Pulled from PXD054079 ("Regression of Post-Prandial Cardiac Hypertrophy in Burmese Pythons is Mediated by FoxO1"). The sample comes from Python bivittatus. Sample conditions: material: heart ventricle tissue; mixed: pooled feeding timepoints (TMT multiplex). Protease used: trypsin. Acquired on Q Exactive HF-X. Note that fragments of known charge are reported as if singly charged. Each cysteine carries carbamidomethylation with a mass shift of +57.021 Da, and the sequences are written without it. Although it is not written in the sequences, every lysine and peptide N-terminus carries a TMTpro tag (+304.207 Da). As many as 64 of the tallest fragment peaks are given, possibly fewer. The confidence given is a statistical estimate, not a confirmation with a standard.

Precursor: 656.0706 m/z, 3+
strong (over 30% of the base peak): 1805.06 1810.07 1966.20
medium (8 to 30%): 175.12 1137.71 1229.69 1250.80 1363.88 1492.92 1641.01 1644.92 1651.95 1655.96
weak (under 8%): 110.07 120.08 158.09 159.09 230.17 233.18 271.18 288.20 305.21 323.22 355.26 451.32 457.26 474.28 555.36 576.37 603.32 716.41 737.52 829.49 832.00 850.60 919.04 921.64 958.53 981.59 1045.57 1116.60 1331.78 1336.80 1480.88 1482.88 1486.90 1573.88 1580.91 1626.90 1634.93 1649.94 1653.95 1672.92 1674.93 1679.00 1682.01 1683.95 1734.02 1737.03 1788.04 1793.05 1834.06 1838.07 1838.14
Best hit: KLALISELWER
P(correct): 90%
Molecular formula: C79[13C]14H154N18[15N]4O23
Backbone bonds with an ion: 5 of 10
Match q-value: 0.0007
Protein: WASH complex subunit 4 (WASHC4, A0A9F2KUN6)
Position in protein: 586-596
Observed mass: 1965.190 Da
Residues whose order the peaks leave open: L4-E7, L8-E10
Peak identities: y1-NH3 at 158.09; imm W at 159.09; y1 at 175.12; intact tag at 305.21; y4 at 603.32; b1 at 737.52; b2 at 850.60; b3 at 921.64; y8 at 1045.57; y9 at 1116.60; y10 at 1229.69; b7 at 1363.88; p at 1966.20